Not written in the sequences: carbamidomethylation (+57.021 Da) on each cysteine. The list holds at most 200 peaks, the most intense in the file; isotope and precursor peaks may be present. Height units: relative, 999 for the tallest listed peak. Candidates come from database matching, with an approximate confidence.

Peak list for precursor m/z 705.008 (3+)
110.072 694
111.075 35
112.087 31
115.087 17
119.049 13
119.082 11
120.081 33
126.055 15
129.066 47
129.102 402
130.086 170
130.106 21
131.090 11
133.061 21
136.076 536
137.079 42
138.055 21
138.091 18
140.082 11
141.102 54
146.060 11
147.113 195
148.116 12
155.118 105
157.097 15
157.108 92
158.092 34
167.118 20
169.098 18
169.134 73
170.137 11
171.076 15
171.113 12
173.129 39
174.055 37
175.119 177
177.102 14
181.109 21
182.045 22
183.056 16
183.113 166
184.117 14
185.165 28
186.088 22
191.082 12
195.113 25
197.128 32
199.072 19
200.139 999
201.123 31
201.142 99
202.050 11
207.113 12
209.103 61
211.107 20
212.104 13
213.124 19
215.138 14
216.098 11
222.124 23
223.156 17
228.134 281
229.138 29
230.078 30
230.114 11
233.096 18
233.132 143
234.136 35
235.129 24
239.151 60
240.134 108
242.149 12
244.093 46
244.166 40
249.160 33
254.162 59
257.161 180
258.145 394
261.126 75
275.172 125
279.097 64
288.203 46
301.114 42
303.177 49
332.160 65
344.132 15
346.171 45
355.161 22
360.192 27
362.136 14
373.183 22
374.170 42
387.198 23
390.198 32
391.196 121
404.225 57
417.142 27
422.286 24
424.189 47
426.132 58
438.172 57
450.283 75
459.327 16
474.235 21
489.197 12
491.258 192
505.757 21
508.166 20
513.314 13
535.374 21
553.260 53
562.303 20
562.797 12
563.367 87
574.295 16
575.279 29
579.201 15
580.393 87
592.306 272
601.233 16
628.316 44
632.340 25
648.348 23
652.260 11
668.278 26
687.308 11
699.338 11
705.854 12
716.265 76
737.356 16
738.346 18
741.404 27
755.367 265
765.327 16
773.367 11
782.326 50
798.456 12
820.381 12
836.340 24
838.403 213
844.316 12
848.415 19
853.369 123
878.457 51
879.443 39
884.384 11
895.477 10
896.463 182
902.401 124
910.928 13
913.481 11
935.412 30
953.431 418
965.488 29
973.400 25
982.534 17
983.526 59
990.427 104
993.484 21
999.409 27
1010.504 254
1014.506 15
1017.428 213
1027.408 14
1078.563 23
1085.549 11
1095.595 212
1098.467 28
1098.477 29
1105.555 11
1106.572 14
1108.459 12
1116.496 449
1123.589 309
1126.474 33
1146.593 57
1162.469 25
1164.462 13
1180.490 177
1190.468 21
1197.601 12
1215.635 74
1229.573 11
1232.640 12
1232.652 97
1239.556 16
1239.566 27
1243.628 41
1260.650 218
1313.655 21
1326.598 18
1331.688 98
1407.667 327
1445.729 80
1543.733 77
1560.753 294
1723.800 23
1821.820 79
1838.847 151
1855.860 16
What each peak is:
- 147.113: y1 +K
- 275.172: y2 +Q
- 138.091: y2(2+)
- 390.198: y3 +D
- 553.260: y4 +Y
- 782.326: y6 +ND
- 853.369: y7 +A
- 990.427: y8 +H
- 254.162: b2 +RP
- 450.283: b4 +PV
- 563.367: b5 +I
- 896.463: b7 +W[Dioxidation]D
- 1010.504: b8 +N
- 505.757: b8(2+)
- 1123.589: b9 +L
- 562.303: b9(2+)
- 1260.650: b10 +H
- 1331.688: b11 +A
- 1445.729: b12 +N
- 1560.753: b13 +D
- 1838.847: b15 +YD
- 129.102: y1-18
- 130.086: y1-17
- 257.161: y2-18
- 258.145: y2-17
- 836.340: y7-17
- 973.400: y8-17
- 878.457: b7-18
- 879.443: b7-17
- 993.484: b8-17
- 1106.572: b9-17
- 1243.628: b10-17
- 1543.733: b13-17
- 1821.820: b15-17
- 910.928: b15-18(2+)
- 422.286: a4
- 535.374: a5
- 1095.595: a9
- 1232.652: a10
- 699.338: p-17(3+)
- 301.114: int AND
- 438.172: int HAND
- 508.166: int NDYD
- 110.072: immonium H
- 112.087: immonium R-17
- 136.076: immonium Y
- 111.075: immonium H+i
- 130.106: y1-18+i
- 131.090: y1-17+i
- 137.079: immonium Y+i
- 148.116: y1+i
- 562.797: b9(2+)+i
Best candidate: RPPVIW[Dioxidation]DNLHANDYDQK
Probability correct: 85%
Lower-ranked matches: none in contention
Calculated mass: 2112.0025 Da; Explained intensity: 42%; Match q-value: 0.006

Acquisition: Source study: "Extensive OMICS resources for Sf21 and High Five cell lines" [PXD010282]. The study covers Spodoptera frugiperda and Trichoplusia ni. Conditions of this sample: strain: Sf21; material: cells; extract: tryptic peptides, high pH reversed-phase prefractionated; method: MaxQuant Andromeda peak list, HCD FTMS. The protease here was trypsin. Fragment peaks have been charge-reduced to 1+ wherever their charge could be determined.